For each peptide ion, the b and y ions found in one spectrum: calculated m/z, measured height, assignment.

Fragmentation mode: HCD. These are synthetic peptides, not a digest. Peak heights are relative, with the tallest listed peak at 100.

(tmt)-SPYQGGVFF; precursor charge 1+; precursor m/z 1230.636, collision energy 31
313.155;5 (y2)
317.202;65 (b1)
414.255;2 (b2)
577.318;43 (b3)
654.325;4 (y6)
705.377;74 (b4)
762.398;35 (b5)
817.388;2 (y7)
819.420;85 (b6)
914.441;37 (y8)
918.488;100 (b7)
1065.557;52 (b8)

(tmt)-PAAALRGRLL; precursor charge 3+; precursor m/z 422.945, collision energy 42
132.102;13 (y1)
245.186;6 (y2)
307.708;3 (y5++)
327.223;3 (b1)
364.250;2 (y6++)
398.260;99 (b2)
401.287;6 (y3)
405.263;6 (b6++)
458.309;31 (y4)
469.297;100 (b3)
470.806;8 (y9++)
540.334;46 (b4)
653.418;5 (b5)
798.531;2 (y7)
869.568;2 (y8)
940.605;4 (y9)

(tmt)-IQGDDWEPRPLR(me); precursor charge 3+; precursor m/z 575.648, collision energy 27
189.135;7 (y1)
326.716;69 (y5++)
343.254;4 (b1)
399.271;2 (y3)
471.313;2 (b2)
484.277;100 (y7++)
541.791;35 (y8++)
627.815;2 (y10++)
643.361;14 (b4)
691.844;3 (y11++)
758.388;31 (b5)
768.904;5 (b11++)
944.468;3 (b6)
1073.510;11 (b7)

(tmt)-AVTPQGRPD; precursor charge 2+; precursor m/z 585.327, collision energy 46
231.098;61 (y2)
301.207;63 (b1)
387.199;3 (y3)
400.276;68 (b2)
444.220;8 (y4)
470.282;8 (b7++)
501.323;100 (b3)
518.809;2 (b8++)
572.279;2 (y5)
669.331;27 (y6)
726.435;8 (b5)
770.379;10 (y7)
783.456;8 (b6)
869.448;12 (y8)

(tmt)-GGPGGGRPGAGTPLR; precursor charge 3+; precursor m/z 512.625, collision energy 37
175.119;63 (y1)
287.192;5 (b1)
344.213;12 (b2)
384.722;100 (y8++)
461.756;2 (b9++)
462.772;1 (y9++)
486.303;2 (y4)
497.275;4 (b10++)
498.287;38 (b4)
519.794;1 (y11++)
525.786;10 (b11++)
543.325;10 (y5)
548.305;1 (y12++)
555.309;10 (b5)
576.310;54 (b12++)
596.831;5 (y13++)
612.330;10 (b6)
614.362;6 (y6)
624.836;4 (b13++)
625.342;7 (y14++)
671.383;9 (y7)
681.378;29 (b14++)
768.431;42 (b7)

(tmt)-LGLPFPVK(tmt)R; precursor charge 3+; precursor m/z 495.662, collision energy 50
175.119;36 (y1)
343.254;24 (b1)
364.753;3 (y4++)
400.276;100 (b2)
486.813;2 (y6++)
513.360;70 (b3)
532.377;2 (y2)
610.413;3 (b4)
728.498;10 (y4)
757.481;4 (b5)
875.566;3 (y5)
972.619;6 (y6)